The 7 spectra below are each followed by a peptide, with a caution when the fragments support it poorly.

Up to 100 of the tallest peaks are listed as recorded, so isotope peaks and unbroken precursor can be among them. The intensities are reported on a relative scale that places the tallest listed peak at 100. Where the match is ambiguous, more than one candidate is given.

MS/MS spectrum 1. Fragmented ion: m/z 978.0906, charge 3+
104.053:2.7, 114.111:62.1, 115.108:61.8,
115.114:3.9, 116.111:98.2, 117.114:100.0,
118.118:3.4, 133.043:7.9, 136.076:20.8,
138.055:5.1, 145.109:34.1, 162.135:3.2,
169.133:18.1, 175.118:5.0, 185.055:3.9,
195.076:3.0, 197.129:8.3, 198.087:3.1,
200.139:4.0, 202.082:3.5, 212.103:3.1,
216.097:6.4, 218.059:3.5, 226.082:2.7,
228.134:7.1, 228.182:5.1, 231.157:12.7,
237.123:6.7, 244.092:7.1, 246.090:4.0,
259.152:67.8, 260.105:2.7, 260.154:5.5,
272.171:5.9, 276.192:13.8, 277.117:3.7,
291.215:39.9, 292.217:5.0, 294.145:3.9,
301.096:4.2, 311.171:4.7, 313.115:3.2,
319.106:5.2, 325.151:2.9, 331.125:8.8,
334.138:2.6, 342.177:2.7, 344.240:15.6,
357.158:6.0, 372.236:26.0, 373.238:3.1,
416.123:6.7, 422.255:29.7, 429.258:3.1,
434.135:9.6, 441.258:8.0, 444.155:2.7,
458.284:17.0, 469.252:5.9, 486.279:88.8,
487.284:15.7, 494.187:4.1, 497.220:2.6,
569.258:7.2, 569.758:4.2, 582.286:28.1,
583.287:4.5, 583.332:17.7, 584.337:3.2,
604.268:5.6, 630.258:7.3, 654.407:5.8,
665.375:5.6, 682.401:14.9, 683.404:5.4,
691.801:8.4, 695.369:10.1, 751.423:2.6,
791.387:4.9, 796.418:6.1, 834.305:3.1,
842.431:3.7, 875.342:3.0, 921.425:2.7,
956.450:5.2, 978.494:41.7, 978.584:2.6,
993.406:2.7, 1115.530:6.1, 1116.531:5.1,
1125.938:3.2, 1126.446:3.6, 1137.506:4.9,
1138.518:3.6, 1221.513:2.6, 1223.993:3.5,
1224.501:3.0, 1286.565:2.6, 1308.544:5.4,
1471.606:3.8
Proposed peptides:
1. [+144.1021]-NLNPVC[+57.0215]GTDMNTYSNEC[+57.0215]TLC[+57.0215]MK[+144.1021] with a sodium ion in place of a proton (+21.982 Da) (unlocalised): high
Fragment annotation: y1 291.215 | y2 422.255 | y3 582.286 | y4 695.369 | y5 796.418 | y6 956.450 | y8 1221.513 | y9 1308.544 | y10 1471.606 | y17++ 1125.938 | y19++ 1223.993 | b1 259.152 | b2 372.236 | b3 486.279 | b4 583.332 | b5 682.401 | b6 842.431 | b9 1115.530 | b3-NH3 469.252 | b5-NH3 665.375 | a1 231.157 | a2 344.240 | a3 458.284 | a5 654.407 | internal PV-CO 169.133 | internal PV 197.129 | internal NT-H2O 198.087 | internal LN-CO 200.139 | internal SN 202.082 | internal NP 212.103 | internal NT 216.097 | internal C[+57.0215]G 218.059 | internal LN 228.134 | internal MN 246.090 | internal VC[+57.0215] 260.105 | internal C[+57.0215]GT-H2O 301.096 | internal NPV 311.171 | internal C[+57.0215]GT 319.106 | internal PVC[+57.0215] 357.158 | internal C[+57.0215]GTD 434.135 | internal PVC[+57.0215]GTD 630.258 | imm M 104.053 | imm C(cam) 133.043 | imm Y 136.076 | intact tag 145.109 | tag reporter 114.111 | tag reporter 115.108 | tag reporter 115.114 | tag reporter 116.111 | tag reporter 117.114 | tag reporter isotope 118.118 | b1 isotope 260.154 | y1 isotope 292.217 | b2 isotope 373.238 | b3 isotope 487.284 | y3 isotope 583.287 | b4 isotope 584.337 | b5 isotope 683.404 | b9 isotope 1116.531 | y17++ isotope 1126.446 | y19++ isotope 1224.501

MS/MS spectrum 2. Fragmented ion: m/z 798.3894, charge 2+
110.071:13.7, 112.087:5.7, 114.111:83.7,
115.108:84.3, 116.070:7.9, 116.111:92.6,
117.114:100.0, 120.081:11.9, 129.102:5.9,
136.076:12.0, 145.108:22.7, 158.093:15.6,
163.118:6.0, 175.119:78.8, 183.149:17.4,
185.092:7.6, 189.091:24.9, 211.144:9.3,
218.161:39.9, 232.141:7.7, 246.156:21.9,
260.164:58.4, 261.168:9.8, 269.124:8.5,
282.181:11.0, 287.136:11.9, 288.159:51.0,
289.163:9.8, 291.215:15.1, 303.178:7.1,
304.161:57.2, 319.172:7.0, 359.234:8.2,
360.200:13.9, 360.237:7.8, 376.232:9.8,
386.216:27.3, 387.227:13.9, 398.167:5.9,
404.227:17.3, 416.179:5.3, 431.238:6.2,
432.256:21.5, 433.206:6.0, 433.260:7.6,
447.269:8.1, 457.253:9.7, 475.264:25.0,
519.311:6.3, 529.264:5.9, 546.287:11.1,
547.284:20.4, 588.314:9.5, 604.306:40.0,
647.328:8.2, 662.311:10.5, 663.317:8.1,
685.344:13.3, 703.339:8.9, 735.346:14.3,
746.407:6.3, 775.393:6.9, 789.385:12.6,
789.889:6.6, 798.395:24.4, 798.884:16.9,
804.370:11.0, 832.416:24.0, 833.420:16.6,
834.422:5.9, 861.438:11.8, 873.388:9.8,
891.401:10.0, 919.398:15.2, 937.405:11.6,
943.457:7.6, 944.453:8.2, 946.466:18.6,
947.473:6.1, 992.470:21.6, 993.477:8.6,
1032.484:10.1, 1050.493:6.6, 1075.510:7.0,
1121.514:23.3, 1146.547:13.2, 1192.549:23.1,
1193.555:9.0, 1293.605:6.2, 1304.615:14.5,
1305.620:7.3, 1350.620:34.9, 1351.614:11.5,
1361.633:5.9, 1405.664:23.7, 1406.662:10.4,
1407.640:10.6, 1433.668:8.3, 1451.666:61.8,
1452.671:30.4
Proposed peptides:
1. [+144.1021]-TGTAEMS[+27.9949]SILEER: low
2. [+144.1021]-TGTAEMSS[+27.9949]ILEER: very low
The site of the modification is ambiguous.
Fragment annotation under the best match: y1 175.119 | y2 304.161 | y3 433.206 | y4 546.287 | y6 746.407 | y7 861.438 | y8 992.470 | y9 1121.514 | y10 1192.549 | y11 1293.605 | y12 1350.620 | b1 246.156 | b2 303.178 | b3 404.227 | b4 475.264 | b5 604.306 | b6 735.346 | b8 937.405 | b9 1050.493 | y1-NH3 158.093 | y2-NH3 287.136 | y3-NH3 416.179 | y4-NH3 529.264 | b3-H2O 386.216 | b4-H2O 457.253 | b8-H2O 919.398 | b9-H2O 1032.484 | a1 218.161 | a3 376.232 | a4 447.269 | precursor-H2O++ 789.385 | imm R-NH3 112.087 | intact tag 145.108 | tag reporter 114.111 | tag reporter 115.108 | tag reporter 116.111 | tag reporter 117.114 | precursor-H2O++ isotope 789.889 | y8 isotope 993.477 | y10 isotope 1193.555 | y12 isotope 1351.614

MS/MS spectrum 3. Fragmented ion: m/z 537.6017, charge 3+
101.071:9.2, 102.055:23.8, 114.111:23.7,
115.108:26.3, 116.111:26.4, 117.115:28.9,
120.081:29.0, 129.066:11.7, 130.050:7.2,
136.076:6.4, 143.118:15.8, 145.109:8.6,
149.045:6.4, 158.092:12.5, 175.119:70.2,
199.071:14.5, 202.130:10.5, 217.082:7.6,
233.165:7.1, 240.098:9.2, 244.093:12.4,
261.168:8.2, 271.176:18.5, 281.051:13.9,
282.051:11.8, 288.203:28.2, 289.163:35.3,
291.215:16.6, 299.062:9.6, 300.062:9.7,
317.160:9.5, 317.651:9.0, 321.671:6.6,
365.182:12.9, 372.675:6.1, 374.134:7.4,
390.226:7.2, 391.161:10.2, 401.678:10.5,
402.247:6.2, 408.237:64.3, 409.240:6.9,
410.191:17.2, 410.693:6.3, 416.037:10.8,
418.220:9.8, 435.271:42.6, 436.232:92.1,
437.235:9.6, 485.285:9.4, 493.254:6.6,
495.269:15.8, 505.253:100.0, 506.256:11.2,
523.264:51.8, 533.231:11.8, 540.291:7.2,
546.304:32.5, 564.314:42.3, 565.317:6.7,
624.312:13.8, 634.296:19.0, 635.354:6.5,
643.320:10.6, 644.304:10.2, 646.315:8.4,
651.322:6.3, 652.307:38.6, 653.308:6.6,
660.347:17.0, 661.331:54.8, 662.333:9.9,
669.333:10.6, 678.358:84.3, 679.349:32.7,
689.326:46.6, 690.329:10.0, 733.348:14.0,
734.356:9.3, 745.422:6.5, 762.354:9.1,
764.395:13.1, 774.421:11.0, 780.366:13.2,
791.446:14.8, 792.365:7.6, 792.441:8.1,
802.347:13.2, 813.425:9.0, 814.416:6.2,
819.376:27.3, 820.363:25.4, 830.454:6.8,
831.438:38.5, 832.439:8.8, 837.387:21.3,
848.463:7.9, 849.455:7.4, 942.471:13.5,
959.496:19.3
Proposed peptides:
1. [+144.1021]-GSFSEQGIN[-17.0265]EFLR: moderate
Fragment annotation: y1 175.119 | y2 288.203 | y3 435.271 | y4 564.314 | y5 661.331 | y6 774.421 | y7 831.438 | y8 959.496 | b1 202.130 | b2 289.163 | b3 436.232 | b4 523.264 | b5 652.307 | b6 780.366 | b7 837.387 | y1-NH3 158.092 | y2-NH3 271.176 | y4-H2O 546.304 | y5-H2O 643.320 | y5-NH3 644.304 | y7-H2O 813.425 | y7-NH3 814.416 | y8-NH3 942.471 | b3-H2O 418.220 | b4-H2O 505.253 | b5-H2O 634.296 | b6-H2O 762.354 | b7-H2O 819.376 | b7-NH3 820.363 | a2 261.168 | a3 408.237 | a4 495.269 | a5 624.312 | internal SE-H2O 199.071 | internal SE 217.082 | internal N[-17.0265]EF 374.134 | imm Q 101.071 | imm E 102.055 | imm F 120.081 | intact tag 145.109 | tag reporter 114.111 | tag reporter 115.108 | tag reporter 116.111 | tag reporter 117.115 | a3 isotope 409.240 | b3 isotope 437.235 | b4-H2O isotope 506.256 | y4 isotope 565.317 | b5 isotope 653.308 | y5 isotope 662.333 | y7 isotope 832.439

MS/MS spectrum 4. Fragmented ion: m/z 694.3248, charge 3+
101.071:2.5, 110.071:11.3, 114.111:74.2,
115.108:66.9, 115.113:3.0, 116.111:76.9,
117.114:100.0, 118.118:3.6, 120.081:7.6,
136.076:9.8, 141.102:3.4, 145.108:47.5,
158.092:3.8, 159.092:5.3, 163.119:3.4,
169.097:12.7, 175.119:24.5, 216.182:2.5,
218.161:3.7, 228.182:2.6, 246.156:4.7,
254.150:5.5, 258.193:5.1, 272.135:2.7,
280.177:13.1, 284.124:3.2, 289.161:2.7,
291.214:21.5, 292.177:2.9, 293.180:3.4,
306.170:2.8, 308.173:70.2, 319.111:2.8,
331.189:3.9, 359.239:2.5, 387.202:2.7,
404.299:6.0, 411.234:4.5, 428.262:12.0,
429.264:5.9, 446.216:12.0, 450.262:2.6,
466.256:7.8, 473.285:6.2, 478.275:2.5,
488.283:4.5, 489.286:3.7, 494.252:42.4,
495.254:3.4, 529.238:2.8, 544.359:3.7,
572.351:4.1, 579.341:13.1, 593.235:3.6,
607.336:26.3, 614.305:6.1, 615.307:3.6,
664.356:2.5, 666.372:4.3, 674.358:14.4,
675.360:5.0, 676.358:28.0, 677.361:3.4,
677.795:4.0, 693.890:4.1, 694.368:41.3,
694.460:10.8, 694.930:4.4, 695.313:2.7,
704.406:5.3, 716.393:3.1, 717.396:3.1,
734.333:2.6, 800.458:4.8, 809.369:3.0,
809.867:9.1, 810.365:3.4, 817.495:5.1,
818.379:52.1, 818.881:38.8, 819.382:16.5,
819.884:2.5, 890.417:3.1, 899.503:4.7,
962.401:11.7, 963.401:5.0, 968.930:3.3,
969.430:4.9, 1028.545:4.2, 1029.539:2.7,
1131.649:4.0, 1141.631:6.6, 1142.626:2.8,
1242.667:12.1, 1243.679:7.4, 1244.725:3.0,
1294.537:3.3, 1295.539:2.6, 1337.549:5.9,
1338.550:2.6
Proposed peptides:
1. [+144.1021]-WDPAIPSC[+57.0215]QADSGLQNR and a sodium ion in place of a proton (+21.982 Da), position not fixed by the fragments: low
Fragment annotation: y1 175.119 | y2 289.161 | y6 674.358 | y12++ 677.795 | y13++ 734.333 | y15++ 818.379 | b1 331.189 | b2 446.216 | b4 614.305 | y1-NH3 158.092 | y2-NH3 272.135 | y12-NH3 1337.549 | y15-H2O++ 809.369 | y15-NH3++ 809.867 | internal DPA 284.124 | imm Q 101.071 | imm W 159.092 | intact tag 145.108 | tag reporter 114.111 | tag reporter 115.108 | tag reporter 115.113 | tag reporter 116.111 | tag reporter 117.114 | tag reporter isotope 118.118 | b4 isotope 615.307 | y6 isotope 675.360 | y15-NH3++ isotope 810.365 | y15++ isotope 818.881 | y15++ 2nd isotope 819.382 | y15++ 3rd isotope 819.884 | y12-NH3 isotope 1338.550

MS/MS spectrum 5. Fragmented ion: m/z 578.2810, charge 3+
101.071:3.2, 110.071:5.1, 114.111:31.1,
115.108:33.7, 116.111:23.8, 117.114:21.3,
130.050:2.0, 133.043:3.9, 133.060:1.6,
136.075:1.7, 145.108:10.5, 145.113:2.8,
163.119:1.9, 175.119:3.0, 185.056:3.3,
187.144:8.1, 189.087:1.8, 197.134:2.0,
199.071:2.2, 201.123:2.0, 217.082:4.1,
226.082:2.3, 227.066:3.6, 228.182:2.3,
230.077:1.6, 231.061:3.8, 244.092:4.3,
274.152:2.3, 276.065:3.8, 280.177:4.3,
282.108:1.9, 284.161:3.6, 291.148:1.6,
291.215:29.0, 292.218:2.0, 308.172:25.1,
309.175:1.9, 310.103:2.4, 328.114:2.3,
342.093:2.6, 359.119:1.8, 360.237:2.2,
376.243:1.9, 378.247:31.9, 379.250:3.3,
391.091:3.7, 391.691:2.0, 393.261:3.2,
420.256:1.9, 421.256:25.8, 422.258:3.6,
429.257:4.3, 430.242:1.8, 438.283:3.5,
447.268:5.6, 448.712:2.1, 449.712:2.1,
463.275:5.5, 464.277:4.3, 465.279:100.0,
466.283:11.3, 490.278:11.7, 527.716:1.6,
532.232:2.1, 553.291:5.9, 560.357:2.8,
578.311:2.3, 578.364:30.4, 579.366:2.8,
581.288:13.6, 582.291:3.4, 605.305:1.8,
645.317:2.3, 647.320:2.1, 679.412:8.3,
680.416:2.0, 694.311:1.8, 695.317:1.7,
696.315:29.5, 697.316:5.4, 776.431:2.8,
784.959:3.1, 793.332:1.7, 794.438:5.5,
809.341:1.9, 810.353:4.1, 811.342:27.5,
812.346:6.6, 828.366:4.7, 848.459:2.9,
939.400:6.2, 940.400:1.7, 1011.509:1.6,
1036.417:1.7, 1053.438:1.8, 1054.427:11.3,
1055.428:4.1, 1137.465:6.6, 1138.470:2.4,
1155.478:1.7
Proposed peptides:
1. [+144.1021]-YIC[+57.0215]DN[+0.9840]QDTISSK[+144.1021]: high
Modifications: an iTRAQ 4-plex tag on the N-terminus, carbamidomethylation on C3, deamidation on N5 and an iTRAQ 4-plex tag on K12
Fragment annotation: y1 291.215 | y2 378.247 | y3 465.279 | y5 679.412 | y6 794.438 | b1 308.172 | b2 421.256 | b3 581.288 | b4 696.315 | b5 811.342 | b6 939.400 | b7 1054.427 | b8 1155.478 | y2-H2O 360.237 | y3-H2O 447.268 | y4-H2O 560.357 | y6-H2O 776.431 | b5-H2O 793.332 | b7-H2O 1036.417 | b8-H2O 1137.465 | a1 280.177 | a2 393.261 | a3 553.291 | internal DT-CO 189.087 | internal DT-H2O 199.071 | internal IS 201.123 | internal DT 217.082 | internal DN[+0.9840] 231.061 | internal N[+0.9840]Q 244.092 | internal C[+57.0215]D 276.065 | internal DN[+0.9840]Q 359.119 | internal C[+57.0215]DN[+0.9840] 391.091 | imm Q 101.071 | imm C(cam) 133.043 | imm Y 136.075 | intact tag 145.108 | tag reporter 114.111 | tag reporter 115.108 | tag reporter 116.111 | tag reporter 117.114 | y1 isotope 292.218 | b1 isotope 309.175 | y2 isotope 379.250 | b2 isotope 422.258 | y3 isotope 466.283 | b3 isotope 582.291 | y5 isotope 680.416 | b4 isotope 697.316 | b5 isotope 812.346 | b6 isotope 940.400 | b7 isotope 1055.428 | b8-H2O isotope 1138.470

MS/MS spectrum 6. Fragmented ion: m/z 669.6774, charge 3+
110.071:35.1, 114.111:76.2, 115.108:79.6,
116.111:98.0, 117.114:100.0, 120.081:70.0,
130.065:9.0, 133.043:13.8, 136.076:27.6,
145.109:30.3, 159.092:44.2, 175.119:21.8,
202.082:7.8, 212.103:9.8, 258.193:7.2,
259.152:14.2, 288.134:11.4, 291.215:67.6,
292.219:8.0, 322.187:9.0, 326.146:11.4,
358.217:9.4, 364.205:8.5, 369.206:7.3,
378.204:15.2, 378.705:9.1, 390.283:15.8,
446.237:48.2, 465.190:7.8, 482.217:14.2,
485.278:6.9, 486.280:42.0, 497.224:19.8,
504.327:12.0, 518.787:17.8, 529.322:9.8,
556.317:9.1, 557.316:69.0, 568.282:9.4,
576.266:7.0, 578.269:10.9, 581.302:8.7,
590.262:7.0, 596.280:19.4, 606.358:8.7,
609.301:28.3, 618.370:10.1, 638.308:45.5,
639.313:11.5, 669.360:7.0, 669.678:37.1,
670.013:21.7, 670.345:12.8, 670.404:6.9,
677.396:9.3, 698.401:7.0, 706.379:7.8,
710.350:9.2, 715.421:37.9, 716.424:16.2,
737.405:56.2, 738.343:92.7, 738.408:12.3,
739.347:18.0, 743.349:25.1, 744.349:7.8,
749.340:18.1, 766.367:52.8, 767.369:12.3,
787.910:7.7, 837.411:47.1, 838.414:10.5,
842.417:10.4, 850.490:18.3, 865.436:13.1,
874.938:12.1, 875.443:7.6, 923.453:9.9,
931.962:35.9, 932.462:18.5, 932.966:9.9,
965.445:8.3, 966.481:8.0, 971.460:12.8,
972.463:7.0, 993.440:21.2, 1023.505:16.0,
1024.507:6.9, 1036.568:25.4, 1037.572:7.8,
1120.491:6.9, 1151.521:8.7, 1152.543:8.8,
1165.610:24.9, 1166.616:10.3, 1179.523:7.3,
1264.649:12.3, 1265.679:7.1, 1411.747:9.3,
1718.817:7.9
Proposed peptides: no confident match

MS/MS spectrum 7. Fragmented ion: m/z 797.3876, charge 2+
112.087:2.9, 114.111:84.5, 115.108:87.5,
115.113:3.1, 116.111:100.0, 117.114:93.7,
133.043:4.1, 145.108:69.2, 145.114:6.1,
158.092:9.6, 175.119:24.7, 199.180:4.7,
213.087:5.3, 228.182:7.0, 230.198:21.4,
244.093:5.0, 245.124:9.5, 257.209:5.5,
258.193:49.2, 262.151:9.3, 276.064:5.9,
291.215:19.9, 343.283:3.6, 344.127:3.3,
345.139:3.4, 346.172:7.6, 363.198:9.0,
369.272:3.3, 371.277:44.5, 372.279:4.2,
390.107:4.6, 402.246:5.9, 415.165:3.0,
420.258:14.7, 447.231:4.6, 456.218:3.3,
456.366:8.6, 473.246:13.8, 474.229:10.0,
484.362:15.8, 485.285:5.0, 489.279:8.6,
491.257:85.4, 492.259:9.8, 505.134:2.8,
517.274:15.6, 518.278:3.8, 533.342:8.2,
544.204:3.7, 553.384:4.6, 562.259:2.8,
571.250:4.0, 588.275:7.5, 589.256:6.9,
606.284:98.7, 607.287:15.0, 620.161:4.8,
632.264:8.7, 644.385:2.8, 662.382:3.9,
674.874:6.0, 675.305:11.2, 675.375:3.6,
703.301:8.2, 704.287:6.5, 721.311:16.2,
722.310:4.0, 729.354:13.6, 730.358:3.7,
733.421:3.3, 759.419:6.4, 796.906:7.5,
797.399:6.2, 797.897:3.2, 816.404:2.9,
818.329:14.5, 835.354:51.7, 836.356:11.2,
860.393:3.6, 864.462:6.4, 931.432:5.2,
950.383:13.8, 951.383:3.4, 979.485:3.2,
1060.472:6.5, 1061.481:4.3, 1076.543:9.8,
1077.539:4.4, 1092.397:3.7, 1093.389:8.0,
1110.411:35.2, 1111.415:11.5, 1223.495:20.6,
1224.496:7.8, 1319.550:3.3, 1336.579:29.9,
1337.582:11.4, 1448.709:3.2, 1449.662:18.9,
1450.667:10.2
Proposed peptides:
1. [+144.1021]-ILIC[+57.0215]DNN[+0.9840]DQTSR: very high
Modifications: an iTRAQ 4-plex tag on the N-terminus, carbamidomethylation on C4 and deamidation on N7
Fragment annotation: y1 175.119 | y2 262.151 | y3 363.198 | y4 491.257 | y5 606.284 | y6 721.311 | y7 835.354 | y8 950.383 | y9 1110.411 | y10 1223.495 | y11 1336.579 | b1 258.193 | b2 371.277 | b3 484.362 | b5 759.419 | y1-NH3 158.092 | y2-NH3 245.124 | y3-NH3 346.172 | y4-H2O 473.246 | y4-NH3 474.229 | y5-H2O 588.275 | y5-NH3 589.256 | y6-H2O 703.301 | y6-NH3 704.287 | y7-NH3 818.329 | y9-H2O 1092.397 | y9-NH3 1093.389 | y11-NH3 1319.550 | a1 230.198 | a2 343.283 | a3 456.366 | internal DQ 244.093 | internal C[+57.0215]D 276.064 | internal DQT 345.139 | internal C[+57.0215]DN 390.107 | internal C[+57.0215]DNN[+0.9840] 505.134 | imm R-NH3 112.087 | imm C(cam) 133.043 | intact tag 145.108 | tag reporter 114.111 | tag reporter 115.108 | tag reporter 115.113 | tag reporter 116.111 | tag reporter 117.114 | b2 isotope 372.279 | y4 isotope 492.259 | y5 isotope 607.287 | y6 isotope 722.310 | y7 isotope 836.356 | y8 isotope 951.383 | y9 isotope 1111.415 | y10 isotope 1224.496 | y11 isotope 1337.582

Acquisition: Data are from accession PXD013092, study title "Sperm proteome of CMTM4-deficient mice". The sample is from Mus musculus. The sample: material: sperm; itraq mix: Cmtm4 knockout and wild type. Digestion was done with trypsin. The mass spectrometer was Q Exactive.